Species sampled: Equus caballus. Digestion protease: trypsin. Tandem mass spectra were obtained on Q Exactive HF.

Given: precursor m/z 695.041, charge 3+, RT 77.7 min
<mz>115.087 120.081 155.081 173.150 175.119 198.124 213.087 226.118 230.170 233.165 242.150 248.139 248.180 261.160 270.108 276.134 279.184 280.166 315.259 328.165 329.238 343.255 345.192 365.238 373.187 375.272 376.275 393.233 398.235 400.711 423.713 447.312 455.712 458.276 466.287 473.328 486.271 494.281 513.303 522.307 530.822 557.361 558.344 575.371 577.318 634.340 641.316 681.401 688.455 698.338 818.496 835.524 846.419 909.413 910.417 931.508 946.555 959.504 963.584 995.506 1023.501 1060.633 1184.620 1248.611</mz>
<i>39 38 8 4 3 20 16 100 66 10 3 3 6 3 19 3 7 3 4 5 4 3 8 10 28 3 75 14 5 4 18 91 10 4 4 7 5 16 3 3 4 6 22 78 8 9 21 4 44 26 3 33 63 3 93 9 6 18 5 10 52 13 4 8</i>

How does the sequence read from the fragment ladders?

Taking the precursor at m/z 695.041 with its charge of 3+, we get a neutral mass of 2082.101 Da.

With water plus a proton (19.018) as the starting point, the y ladder from the C-terminus reads:
y1 376.275: +357.257 = K(+229.16)
y2 447.312: +71.037 = A
y3 575.371: +128.059 = Q
y4 688.455: +113.084 = L/I
y5 835.524: +147.069 = F
y6 963.584: +128.060 = Q
y7 1060.633: +97.049 = P
MH+ - last y ion: 1022.48 = a gap (residues unknown)

The b series is read from the N-terminus and starts from a proton (1.007):
b1 393.233: +392.226 = Y with the terminal +229.16
b2 494.281: +101.048 = T
b3 641.316: +147.035 = M(+15.99)
b4 698.338: +57.022 = G
b6 910.417: +212.079 = possibly D + P
b7 1023.501: +113.084 = L/I
b9 1248.611: +225.110 = possibly P + Q

From these steps alone: [+229.1629]-YTM[+15.9949]G{212.079}LPQFLQAK[+229.1629]. L = Leu or Ile.

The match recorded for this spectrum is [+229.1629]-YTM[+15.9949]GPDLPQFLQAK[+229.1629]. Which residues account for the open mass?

- PD: calculated 212.080, observed 212.079
Calculated mass 2082.123 Da; observed 2082.101 Da.

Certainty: very strong
Explained peaks: y1 = 376.275, y2 = 447.312, y3 = 575.371, y4 = 688.455, y5 = 835.524, y6 = 963.584, y7 = 1060.633, y7(2+) = 530.822, b1 = 393.233, b2 = 494.281, b3 = 641.316, b4 = 698.338, b6 = 910.417, b7 = 1023.501, b9 = 1248.611, y3-18 = 557.361, y3-17 = 558.344, y5-17 = 818.496, y6-17 = 946.555, y7-17(2+) = 522.307, b3-64 = 577.318, b4-64 = 634.340, b6-64 = 846.419, b7-64 = 959.504, b9-64 = 1184.620, a1 = 365.238, a2 = 466.287, a7 = 995.506, GP internal = 155.081, PQ-28 internal = 198.124, PD internal = 213.087, PQ internal = 226.118, FL-28 internal = 233.165, LQ internal = 242.150, QF-28 internal = 248.139, FL internal = 261.160, GPD internal = 270.108, QF internal = 276.134, PQF internal = 373.187, LPQF internal = 486.271, immonium F = 120.081, whole tag = 230.170